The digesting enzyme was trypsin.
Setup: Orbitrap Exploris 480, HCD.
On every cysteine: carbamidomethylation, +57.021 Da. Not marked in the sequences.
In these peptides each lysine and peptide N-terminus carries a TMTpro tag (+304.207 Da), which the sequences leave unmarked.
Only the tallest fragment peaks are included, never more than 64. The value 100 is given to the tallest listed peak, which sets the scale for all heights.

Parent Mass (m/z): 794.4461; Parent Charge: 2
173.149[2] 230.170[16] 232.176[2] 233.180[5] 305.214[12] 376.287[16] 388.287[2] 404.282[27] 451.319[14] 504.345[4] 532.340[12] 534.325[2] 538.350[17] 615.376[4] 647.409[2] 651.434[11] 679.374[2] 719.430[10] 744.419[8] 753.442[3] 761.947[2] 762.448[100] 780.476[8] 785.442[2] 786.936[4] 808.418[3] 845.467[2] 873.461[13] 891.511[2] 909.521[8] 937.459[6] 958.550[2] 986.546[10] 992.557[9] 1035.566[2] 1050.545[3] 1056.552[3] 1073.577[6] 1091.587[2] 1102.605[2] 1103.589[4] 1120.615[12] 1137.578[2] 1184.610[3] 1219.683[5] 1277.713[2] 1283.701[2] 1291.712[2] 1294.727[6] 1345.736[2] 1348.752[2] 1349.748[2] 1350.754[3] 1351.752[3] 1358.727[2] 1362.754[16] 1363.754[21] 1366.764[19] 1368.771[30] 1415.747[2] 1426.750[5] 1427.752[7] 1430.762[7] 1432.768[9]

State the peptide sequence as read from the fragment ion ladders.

The uncharged mass of the precursor at m/z 794.4461 (2+) is 1586.878 Da.

y series, read from the C-terminus, starting from water plus a proton (19.018):
y1 451.319: +432.301 = K(+304.21)
y2 538.350: +87.031 = S
y3 651.434: +113.084 = L/I
y4 780.476: +129.042 = E
y5 909.521: +129.045 = E
y6 1056.552: +147.031 = M(+15.99)
y7 1184.610: +128.058 = Q
From the last y ion to the whole peptide (MH+): 403.27 = V with the terminal +304.21

Start at 1.007 (a proton) and follow the b series from the N-terminus:
b1 404.282: +403.275 = V with the terminal +304.21
b2 532.340: +128.058 = Q
b3 679.374: +147.034 = M(+15.99)
b4 808.418: +129.044 = E
b5 937.459: +129.041 = E
b6 1050.545: +113.086 = L/I
b7 1137.578: +87.033 = S
Beyond the last b ion, up to the whole peptide (MH+, less water): 432.30 = K(+304.21)

The peptide VQM[+15.9949]EELSK is the match, with a theoretical mass of 1586.883 Da. The masses do not tell L from I, so that choice is not read from the ladders.

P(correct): 0.99
Interpreted peaks:
451.319 → y1
538.350 → y2
651.434 → y3
780.476 → y4
909.521 → y5
1056.552 → y6
1184.610 → y7
404.282 → b1
532.340 → b2
679.374 → b3
808.418 → b4
937.459 → b5
1050.545 → b6
1137.578 → b7
891.511 → y5-H2O
992.557 → y6-CH4SO
1120.615 → y7-CH4SO
615.376 → b3-CH4SO
744.419 → b4-CH4SO
873.461 → b5-CH4SO
986.546 → b6-CH4SO
1073.577 → b7-CH4SO
376.287 → a1
504.345 → a2
762.448 → precursor-CH4SO²⁺
785.442 → precursor-H2O²⁺
305.214 → tag ion